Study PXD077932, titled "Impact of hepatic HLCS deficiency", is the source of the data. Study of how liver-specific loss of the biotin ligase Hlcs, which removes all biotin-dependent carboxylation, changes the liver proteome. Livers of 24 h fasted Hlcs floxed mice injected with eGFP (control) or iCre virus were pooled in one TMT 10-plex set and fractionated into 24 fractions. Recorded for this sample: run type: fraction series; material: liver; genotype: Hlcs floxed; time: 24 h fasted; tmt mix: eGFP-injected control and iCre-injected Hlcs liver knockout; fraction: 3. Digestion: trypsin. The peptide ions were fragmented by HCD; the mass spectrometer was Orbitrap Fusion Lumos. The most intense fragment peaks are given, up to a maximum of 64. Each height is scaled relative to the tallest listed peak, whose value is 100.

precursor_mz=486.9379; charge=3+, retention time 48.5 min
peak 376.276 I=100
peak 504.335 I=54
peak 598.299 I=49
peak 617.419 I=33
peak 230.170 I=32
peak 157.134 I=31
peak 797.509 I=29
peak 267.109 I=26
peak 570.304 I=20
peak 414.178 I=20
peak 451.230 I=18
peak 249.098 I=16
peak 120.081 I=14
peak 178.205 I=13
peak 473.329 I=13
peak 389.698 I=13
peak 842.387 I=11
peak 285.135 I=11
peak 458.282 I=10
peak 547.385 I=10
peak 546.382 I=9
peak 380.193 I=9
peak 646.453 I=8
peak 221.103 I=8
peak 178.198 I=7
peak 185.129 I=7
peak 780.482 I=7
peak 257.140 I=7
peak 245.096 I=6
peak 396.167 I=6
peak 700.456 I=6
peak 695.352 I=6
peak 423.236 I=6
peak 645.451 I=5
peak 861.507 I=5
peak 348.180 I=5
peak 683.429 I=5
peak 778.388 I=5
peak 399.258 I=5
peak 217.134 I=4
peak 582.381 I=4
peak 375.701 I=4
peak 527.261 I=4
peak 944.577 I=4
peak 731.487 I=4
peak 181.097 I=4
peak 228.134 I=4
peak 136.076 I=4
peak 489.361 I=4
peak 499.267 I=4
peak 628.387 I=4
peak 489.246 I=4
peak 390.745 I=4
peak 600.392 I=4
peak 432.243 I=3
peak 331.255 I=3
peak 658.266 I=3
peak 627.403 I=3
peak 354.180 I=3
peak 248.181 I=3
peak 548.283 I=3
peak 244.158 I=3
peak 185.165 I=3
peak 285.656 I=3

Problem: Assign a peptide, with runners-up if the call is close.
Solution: ALEHFPM[Oxidation]LQK[TMT6plex]
Conf.: almost certain

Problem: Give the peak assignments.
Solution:
120.081: F immonium
157.134: a2
185.129: b2
230.170: whole tag
244.158: y2-NH3++
245.096: internal-PM[Oxidation]
249.098: internal-EH-H2O
257.140: internal-HF-CO
267.109: internal-EH
285.135: internal-HF
348.180: b6++
376.276: y1
380.193: internal-LEH
396.167: internal-EHF-H2O
414.178: internal-EHF
423.236: a4
451.230: b4
504.335: y2
527.261: internal-LEHF
570.304: a5
598.299: b5
600.392: y3-NH3
617.419: y3
695.352: b6
700.456: y4-CH4SO
778.388: b7-CH4SO
797.509: y5-CH4SO
842.387: b7
861.507: y5
944.577: y6-CH4SO

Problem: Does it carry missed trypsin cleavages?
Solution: No, none.

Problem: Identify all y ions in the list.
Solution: y1, y2, y3 and y5.

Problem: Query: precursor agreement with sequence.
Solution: Referenced to the computed m/z of 486.9374, the error is +1.0 ppm.